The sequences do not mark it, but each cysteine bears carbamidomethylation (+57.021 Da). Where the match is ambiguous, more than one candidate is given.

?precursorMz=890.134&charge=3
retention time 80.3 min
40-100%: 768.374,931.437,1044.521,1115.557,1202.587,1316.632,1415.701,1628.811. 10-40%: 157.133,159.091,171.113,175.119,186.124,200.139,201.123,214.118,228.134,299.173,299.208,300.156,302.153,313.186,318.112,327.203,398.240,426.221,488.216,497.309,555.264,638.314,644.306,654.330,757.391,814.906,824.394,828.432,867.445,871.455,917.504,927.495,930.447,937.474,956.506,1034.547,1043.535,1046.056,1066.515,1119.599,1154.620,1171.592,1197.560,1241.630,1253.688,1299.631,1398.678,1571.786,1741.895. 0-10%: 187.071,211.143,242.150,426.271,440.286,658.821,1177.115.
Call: IGQ[Deamidated]MGLGVAVLGGVVNSALYNVEGGHR (almost certain)
Modifications: deamidation on Q3
Chemical formula: C116H190N34O36S
Protein: Prohibitin 1 (Phb1, P24156)
Protein's organism: Drosophila melanogaster
Precursor neutral mass: 2667.380 Da
Order not shown by the fragments: I1-G2, G7-V8, G24-H26
Peak assignments: y1 = 175.119, y4 = 426.221, y5 = 555.264, y6 = 654.330, y7 = 768.374, y8 = 931.437, y9 = 1044.521, y10 = 1115.557, y11 = 1202.587, y12 = 1316.632, y12(2+) = 658.821, y13 = 1415.701, y15 = 1571.786, y16 = 1628.811, y16(2+) = 814.906, y17 = 1741.895, y17(2+) = 871.455, y19(2+) = 956.506, y21(2+) = 1034.547, y23(2+) = 1119.599, b2 = 171.113, b3 = 300.156, b5 = 488.216, b8 = 757.391, b9 = 828.432, b10 = 927.495, b13 = 1154.620, b14 = 1253.688, y13-NH3 = 1398.678, internal-VN-CO = 186.124, internal-GQ[Deamidated] = 187.071, internal-VN = 214.118, internal-GLG = 228.134, internal-MGL = 302.153, internal-VVN = 313.186, internal-GQ[Deamidated]M = 318.112, internal-GLGV = 327.203

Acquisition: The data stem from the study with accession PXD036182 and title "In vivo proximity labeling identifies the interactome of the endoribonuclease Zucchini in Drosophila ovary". Sampled organism(s): Drosophila melanogaster. TurboID proximity labeling in Drosophila ovaries was used to map the proximal proteome of the piRNA biogenesis endoribonuclease Zucchini (Zuc). Biotinylated peptides from ovaries expressing Zuc-TurboID were compared with a control TurboID construct, here a nuclear export signal (NES) TurboID. Digestion enzyme: trypsin. The measurements used Orbitrap Eclipse as the mass spectrometer and HCD for fragmentation.